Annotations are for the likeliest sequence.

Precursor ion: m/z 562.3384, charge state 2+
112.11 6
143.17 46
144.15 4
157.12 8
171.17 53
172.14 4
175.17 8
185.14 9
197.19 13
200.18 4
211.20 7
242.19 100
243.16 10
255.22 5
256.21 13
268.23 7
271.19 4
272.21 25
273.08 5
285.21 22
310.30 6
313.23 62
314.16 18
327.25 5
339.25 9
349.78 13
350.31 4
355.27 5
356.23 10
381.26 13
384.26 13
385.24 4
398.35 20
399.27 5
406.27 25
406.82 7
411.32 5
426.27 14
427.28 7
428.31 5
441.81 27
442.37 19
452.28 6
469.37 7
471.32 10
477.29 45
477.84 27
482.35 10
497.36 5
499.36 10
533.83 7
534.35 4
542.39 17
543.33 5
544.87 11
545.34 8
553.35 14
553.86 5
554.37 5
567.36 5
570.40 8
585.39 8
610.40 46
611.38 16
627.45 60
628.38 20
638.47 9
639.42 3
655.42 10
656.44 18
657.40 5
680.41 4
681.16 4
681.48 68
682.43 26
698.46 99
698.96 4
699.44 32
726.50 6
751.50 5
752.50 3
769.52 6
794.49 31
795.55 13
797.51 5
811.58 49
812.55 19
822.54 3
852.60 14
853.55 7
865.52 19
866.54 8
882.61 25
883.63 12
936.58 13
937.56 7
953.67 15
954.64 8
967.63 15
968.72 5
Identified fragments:
m/z 143.17: a2
m/z 157.12: y1-H2O
m/z 171.17: b2
m/z 175.17: y1
m/z 242.19: b3
m/z 255.22: y2-NH3
m/z 272.21: y2
m/z 285.21: a4
m/z 313.23: b4
m/z 349.78: y7²⁺
m/z 398.35: a5
m/z 406.27: y8²⁺
m/z 411.32: y3-NH3
m/z 426.27: b5
m/z 428.31: y3
m/z 441.81: y9²⁺
m/z 469.37: a6
m/z 477.29: y10²⁺
m/z 482.35: y4-NH3
m/z 497.36: b6
m/z 499.36: y4
m/z 533.83: y11²⁺
m/z 570.40: y5
m/z 610.40: y6-NH3
m/z 611.38: y6-NH3 isotope
m/z 627.45: y6
m/z 628.38: y6 isotope
m/z 680.41: y7-H2O
m/z 698.46: y7
m/z 794.49: y8-NH3
m/z 795.55: y8-NH3 isotope
m/z 811.58: y8
m/z 812.55: y8 isotope
m/z 852.60: b10
m/z 853.55: b10 isotope
m/z 865.52: y9-NH3
m/z 866.54: y9-NH3 isotope
m/z 882.61: y9
m/z 883.63: y9 isotope
m/z 936.58: y10-NH3
m/z 937.56: y10-NH3 isotope
m/z 953.67: y10
m/z 954.64: y10 isotope
Peptide: GLAALAGAARPR
Conf.: 99%
PTMs: none | Elemental formula: C48H86N18O13 | Theoretical neutral mass: 1122.6622 Da | Precursor error: +0.1 ppm | Bond coverage: 11 of 11 | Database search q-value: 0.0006 | Residues whose order the peaks leave open: none

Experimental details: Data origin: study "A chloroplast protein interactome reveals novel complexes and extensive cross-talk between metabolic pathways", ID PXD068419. The material is from Chlamydomonas reinhardtii. Recorded for this sample: material: cells; genotype: expressing Venus-3xFLAG-tagged chloroplast protein; treatment: anti-FLAG affinity purification; medium: TP medium, air bubbling, 150 umol photons m-2 s-1 light; extract: FLAG pull-down eluate, in-gel tryptic digest. Cleaved with trypsin. MS used: Orbitrap Fusion Lumos. Fragment m/z values are accurate only to about 0.5.